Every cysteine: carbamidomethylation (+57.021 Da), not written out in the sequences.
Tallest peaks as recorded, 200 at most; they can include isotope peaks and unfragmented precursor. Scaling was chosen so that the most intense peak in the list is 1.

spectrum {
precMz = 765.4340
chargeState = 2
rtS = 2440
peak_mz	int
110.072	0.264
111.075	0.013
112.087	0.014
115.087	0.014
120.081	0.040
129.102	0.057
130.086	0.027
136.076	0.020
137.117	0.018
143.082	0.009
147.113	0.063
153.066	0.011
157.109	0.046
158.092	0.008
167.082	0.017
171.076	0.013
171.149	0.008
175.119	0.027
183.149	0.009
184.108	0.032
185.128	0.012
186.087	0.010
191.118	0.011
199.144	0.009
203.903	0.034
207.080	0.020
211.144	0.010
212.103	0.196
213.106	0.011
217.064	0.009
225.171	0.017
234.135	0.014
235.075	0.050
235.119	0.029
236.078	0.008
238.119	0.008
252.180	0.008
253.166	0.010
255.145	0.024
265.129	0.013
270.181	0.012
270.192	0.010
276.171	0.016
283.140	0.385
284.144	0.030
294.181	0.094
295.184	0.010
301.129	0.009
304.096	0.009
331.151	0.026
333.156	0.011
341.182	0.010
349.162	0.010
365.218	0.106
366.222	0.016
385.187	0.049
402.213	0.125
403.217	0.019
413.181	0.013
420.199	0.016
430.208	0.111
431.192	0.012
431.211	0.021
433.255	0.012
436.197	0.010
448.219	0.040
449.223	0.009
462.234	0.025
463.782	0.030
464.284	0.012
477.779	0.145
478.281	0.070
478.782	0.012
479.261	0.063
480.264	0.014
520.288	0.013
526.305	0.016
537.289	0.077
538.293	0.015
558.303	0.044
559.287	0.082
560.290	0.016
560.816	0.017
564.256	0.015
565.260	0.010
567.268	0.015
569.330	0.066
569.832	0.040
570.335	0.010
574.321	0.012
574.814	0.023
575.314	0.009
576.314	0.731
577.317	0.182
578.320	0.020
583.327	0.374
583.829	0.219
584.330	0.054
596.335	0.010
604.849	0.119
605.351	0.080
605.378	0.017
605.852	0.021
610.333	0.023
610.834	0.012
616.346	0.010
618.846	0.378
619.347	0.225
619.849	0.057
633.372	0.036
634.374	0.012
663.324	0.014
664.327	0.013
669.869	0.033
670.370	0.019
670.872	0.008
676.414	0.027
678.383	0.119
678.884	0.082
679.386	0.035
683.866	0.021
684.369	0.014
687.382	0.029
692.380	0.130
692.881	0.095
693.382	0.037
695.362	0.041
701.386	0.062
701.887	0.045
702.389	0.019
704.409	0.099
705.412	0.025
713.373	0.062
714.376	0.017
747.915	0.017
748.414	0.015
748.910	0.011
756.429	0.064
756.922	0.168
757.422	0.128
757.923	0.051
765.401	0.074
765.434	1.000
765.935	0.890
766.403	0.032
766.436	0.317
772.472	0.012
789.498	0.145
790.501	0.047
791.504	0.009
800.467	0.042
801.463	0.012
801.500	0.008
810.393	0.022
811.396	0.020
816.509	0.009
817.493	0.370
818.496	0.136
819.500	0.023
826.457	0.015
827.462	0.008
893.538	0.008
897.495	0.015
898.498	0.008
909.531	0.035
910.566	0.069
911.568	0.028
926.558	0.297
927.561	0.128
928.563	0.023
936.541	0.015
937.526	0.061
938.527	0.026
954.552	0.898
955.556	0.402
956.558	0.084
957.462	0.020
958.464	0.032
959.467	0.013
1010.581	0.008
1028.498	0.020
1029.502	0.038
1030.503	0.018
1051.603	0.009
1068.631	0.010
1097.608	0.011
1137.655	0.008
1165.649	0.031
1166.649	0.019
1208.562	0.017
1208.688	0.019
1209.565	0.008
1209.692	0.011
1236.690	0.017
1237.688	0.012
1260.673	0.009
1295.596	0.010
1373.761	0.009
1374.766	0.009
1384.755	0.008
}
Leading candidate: RLYSLALHPNAFK
Certainty: confident
Mass error: +1.3 ppm
From protein: DNA-dependent protein kinase catalytic subunit (PRKDC, P78527)
Organism: Homo sapiens
Order taken from the database: none
Peak assignments: 110.072 = immonium H, 111.075 = immonium H isotope, 112.087 = immonium R-NH3, 120.081 = immonium F, 129.102 = y1-H2O+, 130.086 = y1-NH3+, 136.076 = immonium Y, 147.113 = y1+, 158.092 = internal NA-CO, 184.108 = internal PN-CO, 185.128 = internal LA, 186.087 = internal NA, 212.103 = internal PN, 213.106 = internal PN isotope, 235.119 = internal HP, 252.180 = b2-H2O+, 253.166 = b2-NH3+, 270.192 = b2+, 276.171 = y2-H2O+, 283.140 = internal PNA, 284.144 = internal PNA isotope, 294.181 = y2+, 295.184 = y2+ isotope, 333.156 = internal NAF, 349.162 = internal HPN, 365.218 = y3+, 366.222 = y3+ isotope, 420.199 = internal HPNA, 430.208 = internal PNAF, 431.211 = internal PNAF isotope, 433.255 = b3+, 462.234 = y4-NH3+, 477.779 = b8++, 478.281 = b8++ isotope, 478.782 = b8++ 2nd isotope, 479.261 = y4+, 480.264 = y4+ isotope, 520.288 = b4+, 526.305 = b9++, 559.287 = y5-NH3+, 560.290 = y5-NH3+ isotope, 574.321 = b10-H2O++, 574.814 = b10-NH3++, 575.314 = b10-NH3++ isotope, 576.314 = y5+, 577.317 = y5+ isotope, 578.320 = y5+ 2nd isotope, 583.327 = b10++, 583.829 = b10++ isotope, 584.330 = b10++ 2nd isotope, 605.378 = a5+, 610.333 = b11-NH3++, 610.834 = b11-NH3++ isotope, 616.346 = b5-NH3+, 618.846 = b11++, 619.347 = b11++ isotope, 619.849 = b11++ 2nd isotope, 633.372 = b5+, 634.374 = b5+ isotope, 676.414 = a6+, 678.383 = y12-H2O++, 678.884 = y12-H2O++ isotope, 679.386 = y12-H2O++ 2nd isotope, 683.866 = b12-NH3++, 684.369 = b12-NH3++ isotope, 687.382 = y12++, 692.380 = b12++, 692.881 = b12++ isotope, 693.382 = b12++ 2nd isotope, 704.409 = b6+, 705.412 = b6+ isotope, 713.373 = y6+, 714.376 = y6+ isotope, 756.429 = parent-H2O++, 756.922 = parent-NH3++, 757.422 = parent-NH3++ isotope, 757.923 = parent-NH3++ 2nd isotope, 765.434 = parent++, 765.935 = parent++ isotope, 766.436 = parent++ 2nd isotope, 789.498 = a7+, 790.501 = a7+ isotope, 791.504 = a7+ 2nd isotope, 800.467 = b7-NH3+, 801.463 = b7-NH3+ isotope, 817.493 = b7+, 818.496 = b7+ isotope, 819.500 = b7+ 2nd isotope, 826.457 = y7+, 827.462 = y7+ isotope, 897.495 = y8+, 898.498 = y8+ isotope, 926.558 = a8+, 927.561 = a8+ isotope, 928.563 = a8+ 2nd isotope, 936.541 = b8-H2O+, 937.526 = b8-NH3+, 938.527 = b8-NH3+ isotope, 954.552 = b8+, 955.556 = b8+ isotope, 956.558 = b8+ 2nd isotope, 1010.581 = y9+, 1051.603 = b9+, 1097.608 = y10+, 1137.655 = a10+, 1165.649 = b10+, 1166.649 = b10+ isotope, 1208.688 = a11+, 1209.692 = a11+ isotope, 1236.690 = b11+, 1237.688 = b11+ isotope, 1260.673 = y11+, 1373.761 = y12+, 1374.766 = y12+ isotope

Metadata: Origin (species): Homo sapiens. The study maps arginine methylation sites across the human proteome in HEK293 cells. Methyl-arginine peptides were enriched from lysates prepared with guanidine hydrochloride or RIPA buffer in two experiments, each fractionated into 14 fractions. SILAC experiments compared knockdown of PRMT1, PRMT4 or PRMT5, or treatment with an EPZ PRMT inhibitor, against control cells at proteome and methyl-peptide level. Sample details: strain: HEK293; material: cells; method: SILAC labelling; fraction: 14. Protease: trypsin. The fragmentation method was HCD.